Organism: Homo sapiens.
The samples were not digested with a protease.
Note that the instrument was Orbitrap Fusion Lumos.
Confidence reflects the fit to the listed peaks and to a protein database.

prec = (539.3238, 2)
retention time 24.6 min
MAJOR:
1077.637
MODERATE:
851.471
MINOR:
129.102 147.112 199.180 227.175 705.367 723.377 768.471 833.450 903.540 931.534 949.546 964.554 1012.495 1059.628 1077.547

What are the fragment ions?
- y1 +K, 147.112
- y6, 723.377
- y7 +K, 851.471
- y8 +L, 964.554
- b2 +IL, 227.175
- b7, 768.471
- b8 +Y, 931.534
- y1-H2O, 129.102
- y6-H2O, 705.367
- a2, 199.180
- a8, 903.540
- precursor, 1077.637

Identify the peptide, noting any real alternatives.
ILKERGAYK 99%

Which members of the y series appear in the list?
y1, y6, y7 and y8.

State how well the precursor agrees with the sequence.
Error in ppm: -1.1 (calculated m/z 539.3244).